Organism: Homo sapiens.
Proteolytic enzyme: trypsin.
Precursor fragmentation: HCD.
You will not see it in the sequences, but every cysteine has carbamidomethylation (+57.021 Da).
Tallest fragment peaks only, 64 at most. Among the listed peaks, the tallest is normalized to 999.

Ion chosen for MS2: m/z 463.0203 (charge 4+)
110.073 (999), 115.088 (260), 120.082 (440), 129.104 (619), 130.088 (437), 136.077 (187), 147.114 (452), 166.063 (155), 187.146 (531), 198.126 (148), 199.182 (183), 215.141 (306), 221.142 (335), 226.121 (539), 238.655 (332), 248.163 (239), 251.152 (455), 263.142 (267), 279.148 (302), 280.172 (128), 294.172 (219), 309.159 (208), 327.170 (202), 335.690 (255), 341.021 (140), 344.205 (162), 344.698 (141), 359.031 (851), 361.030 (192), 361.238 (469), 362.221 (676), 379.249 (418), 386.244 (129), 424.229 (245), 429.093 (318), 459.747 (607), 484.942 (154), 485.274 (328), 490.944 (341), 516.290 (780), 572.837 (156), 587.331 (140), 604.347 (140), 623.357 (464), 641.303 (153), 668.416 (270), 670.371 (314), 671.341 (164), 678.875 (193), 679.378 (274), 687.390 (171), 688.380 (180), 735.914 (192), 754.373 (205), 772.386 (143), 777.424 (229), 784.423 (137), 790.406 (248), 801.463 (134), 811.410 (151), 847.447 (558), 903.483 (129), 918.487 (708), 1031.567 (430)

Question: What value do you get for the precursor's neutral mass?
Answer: By the relation M = (m/z − 1.00728) × 4, M is 1848.052 Da.

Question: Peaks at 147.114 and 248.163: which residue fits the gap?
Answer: For a gap of 101.049, the match is threonine (T), with residue mass 101.048.

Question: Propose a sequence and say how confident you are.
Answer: KIHPQTIIAGWREATK 99%

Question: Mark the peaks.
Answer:
  110.073 imm. H
  129.104 y1-H2O
  130.088 y1-NH3
  147.114 y1
  187.146 internal TI-CO
  198.126 internal PQ-CO
  215.141 internal TI
  226.121 internal PQ
  238.655 b4++
  248.163 y2
  251.152 internal IH
  294.172 b5-NH3++
  309.159 internal PQT-H2O
  327.170 internal PQT
  344.205 b6-H2O++
  344.698 b6-NH3++
  361.238 b3-H2O
  362.221 b3-NH3
  379.249 b3
  424.229 y7++
  459.747 y8++
  490.944 y13+++
  516.290 y9++
  572.837 y10++
  587.331 b5-NH3
  604.347 y5
  678.875 y12-NH3++
  679.378 y12-NH3++ iso1
  687.390 y12++
  688.380 b6-NH3
  735.914 y13++
  801.463 b14++
  847.447 y7
  918.487 y8
  1031.567 y9

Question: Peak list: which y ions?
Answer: y1, y2, y5, y7, y8, y9, y10, y12 and y13.

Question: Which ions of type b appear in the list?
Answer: b3, b4 and b14.

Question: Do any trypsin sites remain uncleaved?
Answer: 2, C-terminal to K1 and R12.